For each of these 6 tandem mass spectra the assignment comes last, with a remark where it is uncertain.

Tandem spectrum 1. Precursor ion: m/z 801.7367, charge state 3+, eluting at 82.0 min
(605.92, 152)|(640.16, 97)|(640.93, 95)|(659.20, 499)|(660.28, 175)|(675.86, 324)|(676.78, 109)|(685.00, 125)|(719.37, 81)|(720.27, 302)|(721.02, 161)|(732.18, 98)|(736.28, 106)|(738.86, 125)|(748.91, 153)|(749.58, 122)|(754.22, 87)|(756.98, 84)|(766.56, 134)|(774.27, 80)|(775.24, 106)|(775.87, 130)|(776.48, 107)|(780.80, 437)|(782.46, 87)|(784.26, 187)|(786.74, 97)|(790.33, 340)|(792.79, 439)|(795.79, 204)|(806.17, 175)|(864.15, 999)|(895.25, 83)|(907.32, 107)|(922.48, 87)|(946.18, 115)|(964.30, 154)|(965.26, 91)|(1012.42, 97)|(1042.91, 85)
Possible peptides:
  (+229.16)-TGAAC(+57.02)LPFYSAAGTFPSGVSGR, weak
Fragment annotation:
659.20  y7
806.17  y8
907.32  y9
964.30  y10
685.00  b11(2+)
720.27  b12(2+)
748.91  b13(2+)
1042.91  b19(2+)
675.86  b11-18(2+)
790.33  b14-18(2+)
795.79  precursor-18(3+)
660.28  y7 M+1
965.26  y10 M+1

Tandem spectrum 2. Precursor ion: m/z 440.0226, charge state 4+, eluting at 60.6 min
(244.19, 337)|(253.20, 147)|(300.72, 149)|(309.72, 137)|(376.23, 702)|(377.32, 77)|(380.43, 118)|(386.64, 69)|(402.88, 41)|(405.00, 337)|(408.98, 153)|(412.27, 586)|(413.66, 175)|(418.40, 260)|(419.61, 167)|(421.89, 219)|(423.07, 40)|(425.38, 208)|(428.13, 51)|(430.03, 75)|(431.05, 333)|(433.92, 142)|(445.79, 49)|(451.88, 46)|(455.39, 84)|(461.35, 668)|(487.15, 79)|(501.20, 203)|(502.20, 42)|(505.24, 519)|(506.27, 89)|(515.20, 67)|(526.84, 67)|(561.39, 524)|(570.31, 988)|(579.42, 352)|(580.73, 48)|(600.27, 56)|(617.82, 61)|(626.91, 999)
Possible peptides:
  (+229.16)-SLAVQRPASLEK(+229.16), very strong
Fragment annotation:
376.23  y1
505.24  y2
253.20  y2(2+)
309.72  y3(2+)
515.20  y7(2+)
579.42  y8(2+)
501.20  b3
526.84  b8(2+)
570.31  b9(2+)
626.91  b10(2+)
487.15  y2-18
433.92  b6-18(2+)
377.32  y1 M+1
502.20  b3 M+1
506.27  y2 M+1

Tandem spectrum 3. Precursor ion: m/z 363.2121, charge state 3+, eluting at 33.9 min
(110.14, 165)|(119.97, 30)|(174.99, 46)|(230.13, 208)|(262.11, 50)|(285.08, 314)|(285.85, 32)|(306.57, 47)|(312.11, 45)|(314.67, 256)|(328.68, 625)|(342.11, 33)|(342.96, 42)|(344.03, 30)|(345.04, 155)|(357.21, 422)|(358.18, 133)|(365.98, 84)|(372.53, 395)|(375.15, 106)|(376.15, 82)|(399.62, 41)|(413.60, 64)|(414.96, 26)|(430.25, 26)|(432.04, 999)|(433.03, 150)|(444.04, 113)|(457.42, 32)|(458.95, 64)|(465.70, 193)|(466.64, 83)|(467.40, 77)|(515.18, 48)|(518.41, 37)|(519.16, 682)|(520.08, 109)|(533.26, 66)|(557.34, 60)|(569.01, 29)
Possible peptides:
  (+229.16)-AAFHGLSR, very strong
Fragment annotation:
174.99  y1
262.11  y2
375.15  y3
432.04  y4
285.08  y5(2+)
519.16  b3
328.68  b4(2+)
457.42  b7(2+)
110.14  imm H
119.97  imm F
433.03  y4 M+1
520.08  b3 M+1

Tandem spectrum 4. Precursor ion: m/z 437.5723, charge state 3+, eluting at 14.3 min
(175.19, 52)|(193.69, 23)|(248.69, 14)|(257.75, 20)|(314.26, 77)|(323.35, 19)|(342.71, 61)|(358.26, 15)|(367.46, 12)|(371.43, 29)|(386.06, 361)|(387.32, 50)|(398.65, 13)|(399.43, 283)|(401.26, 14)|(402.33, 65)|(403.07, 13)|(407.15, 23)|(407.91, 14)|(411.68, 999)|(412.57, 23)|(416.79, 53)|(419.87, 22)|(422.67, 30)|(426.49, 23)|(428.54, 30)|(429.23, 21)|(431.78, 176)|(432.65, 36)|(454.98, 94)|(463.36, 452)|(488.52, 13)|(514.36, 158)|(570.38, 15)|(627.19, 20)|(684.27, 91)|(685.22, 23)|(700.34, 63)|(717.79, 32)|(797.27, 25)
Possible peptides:
  (+229.16)-GDGPAGLGAPGGR, very strong
Fragment annotation:
175.19  y1
386.06  y4
193.69  y4(2+)
514.36  y6
257.75  y6(2+)
454.98  y11(2+)
402.33  b2
797.27  b7
399.43  b7(2+)
463.36  b9(2+)
684.27  y8 or b6
431.78  precursor-18(3+)

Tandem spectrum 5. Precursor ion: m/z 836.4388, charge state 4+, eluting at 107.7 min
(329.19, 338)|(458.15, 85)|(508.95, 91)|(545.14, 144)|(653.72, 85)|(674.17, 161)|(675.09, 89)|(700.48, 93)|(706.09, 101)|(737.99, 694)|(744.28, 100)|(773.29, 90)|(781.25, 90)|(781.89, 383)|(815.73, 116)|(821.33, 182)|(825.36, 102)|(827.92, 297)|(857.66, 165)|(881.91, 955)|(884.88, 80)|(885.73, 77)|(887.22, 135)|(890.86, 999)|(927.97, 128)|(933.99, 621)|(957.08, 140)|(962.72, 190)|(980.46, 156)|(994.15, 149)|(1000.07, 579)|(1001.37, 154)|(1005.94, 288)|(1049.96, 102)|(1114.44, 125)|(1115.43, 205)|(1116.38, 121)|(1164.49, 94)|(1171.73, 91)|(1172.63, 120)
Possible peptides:
  (+229.16)-MAVAAQEGDAHPLGALPVGTLINNVESEPGR, strong
Fragment annotation:
329.19  y3
458.15  y4
545.14  y5
674.17  y6
773.29  y7
887.22  y8
1001.37  y9
1114.44  y10
890.86  y26(3+)
825.36  b15(2+)
881.91  b16(2+)
1115.43  b21(2+)
1171.73  b22(2+)
884.88  y26-18(3+)
1049.96  b20-17(2+) or b20-18(2+)
675.09  y6 M+1

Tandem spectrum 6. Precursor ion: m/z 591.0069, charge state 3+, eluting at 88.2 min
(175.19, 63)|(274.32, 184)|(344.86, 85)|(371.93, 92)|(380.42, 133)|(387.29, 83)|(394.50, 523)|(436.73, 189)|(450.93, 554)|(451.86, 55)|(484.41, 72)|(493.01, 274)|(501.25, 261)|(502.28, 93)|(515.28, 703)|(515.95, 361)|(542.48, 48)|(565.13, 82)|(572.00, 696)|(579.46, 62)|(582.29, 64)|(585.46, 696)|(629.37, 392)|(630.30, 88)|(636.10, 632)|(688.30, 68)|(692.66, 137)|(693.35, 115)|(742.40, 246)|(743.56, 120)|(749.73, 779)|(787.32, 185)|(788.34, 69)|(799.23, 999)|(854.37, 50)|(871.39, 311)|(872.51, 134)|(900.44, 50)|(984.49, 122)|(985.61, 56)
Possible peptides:
  (+229.16)-HTGYVIELQNIVR, very strong
Fragment annotation:
175.19  y1
274.32  y2
387.29  y3
501.25  y4
629.37  y5
742.40  y6
371.93  y6(2+)
871.39  y7
436.73  y7(2+)
984.49  y8
493.01  y8(2+)
542.48  y9(2+)
688.30  b4
344.86  b4(2+)
787.32  b5
394.50  b5(2+)
900.44  b6
450.93  b6(2+)
515.28  b7(2+)
572.00  b8(2+)
636.10  b9(2+)
692.66  b10(2+)
749.73  b11(2+)
799.23  b12(2+)
854.37  y7-17
502.28  y4 M+1
630.30  y5 M+1
743.56  y6 M+1
788.34  b5 M+1
872.51  y7 M+1
985.61  y8 M+1

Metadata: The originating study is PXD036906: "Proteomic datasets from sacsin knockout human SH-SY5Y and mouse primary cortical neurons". Taxonomy: Mus musculus. Protease used: trypsin. Peptides were fragmented with CID. Fragment tolerance: 0.5 m/z.